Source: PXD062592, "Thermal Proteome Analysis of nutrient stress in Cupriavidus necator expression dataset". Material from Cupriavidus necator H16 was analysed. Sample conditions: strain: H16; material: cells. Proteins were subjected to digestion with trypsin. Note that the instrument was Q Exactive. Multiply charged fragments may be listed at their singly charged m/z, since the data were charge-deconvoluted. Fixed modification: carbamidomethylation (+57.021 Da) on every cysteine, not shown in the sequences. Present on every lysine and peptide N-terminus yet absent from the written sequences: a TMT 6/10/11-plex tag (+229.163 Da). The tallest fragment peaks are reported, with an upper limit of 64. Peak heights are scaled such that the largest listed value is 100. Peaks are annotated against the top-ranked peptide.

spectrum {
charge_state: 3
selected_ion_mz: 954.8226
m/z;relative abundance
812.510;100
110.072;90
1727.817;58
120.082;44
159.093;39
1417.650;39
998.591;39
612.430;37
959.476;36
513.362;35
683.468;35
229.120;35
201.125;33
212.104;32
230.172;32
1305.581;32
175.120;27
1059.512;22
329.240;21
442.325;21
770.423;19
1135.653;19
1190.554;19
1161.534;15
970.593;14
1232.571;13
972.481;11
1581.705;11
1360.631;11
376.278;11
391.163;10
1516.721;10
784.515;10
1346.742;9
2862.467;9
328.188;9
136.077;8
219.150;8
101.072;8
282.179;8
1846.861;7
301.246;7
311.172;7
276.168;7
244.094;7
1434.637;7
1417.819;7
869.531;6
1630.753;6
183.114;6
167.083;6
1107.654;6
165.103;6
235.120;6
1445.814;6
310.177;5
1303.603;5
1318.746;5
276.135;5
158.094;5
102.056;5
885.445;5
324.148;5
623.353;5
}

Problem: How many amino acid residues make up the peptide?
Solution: 24 residues long.

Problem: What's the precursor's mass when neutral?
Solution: The neutral mass is 2861.446 Da, from (m/z − 1.00728) × 3.

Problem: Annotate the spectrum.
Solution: {"175.120": "y1", "959.476": "y7", "1161.534": "y9", "1232.571": "y10", "1303.603": "y11", "1360.631": "y12", "1417.650": "y13", "1516.721": "y14", "1630.753": "y15", "1727.817": "y16", "329.240": "b1", "442.325": "b2", "513.362": "b3", "612.430": "b4", "683.468": "b5", "812.510": "b6", "998.591": "b7", "1135.653": "b8", "1346.742": "b10", "1445.814": "b11", "158.094": "y1-NH3", "1846.861": "y17-H2O", "301.246": "a1", "784.515": "a6", "970.593": "a7", "1107.654": "a8", "1318.746": "a10", "1417.819": "a11", "2862.467": "precursor", "212.104": "int(PN)", "235.120": "int(HP)", "276.135": "int(QF)", "311.172": "int(PNV)", "324.148": "int(WH)", "101.072": "immonium Q", "102.056": "immonium E", "110.072": "immonium H", "120.082": "immonium F", "136.077": "immonium Y", "159.093": "immonium W", "230.172": "tag ion"}

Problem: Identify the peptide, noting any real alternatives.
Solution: VLAVAEWHPNVGGAASDAFYQQFR
Confidence: confident

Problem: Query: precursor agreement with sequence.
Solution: That is an error of +0.3 ppm, since the calculated m/z is 954.8223.

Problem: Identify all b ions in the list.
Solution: b1, b2, b3, b4, b5, b6, b7, b8, b10 and b11.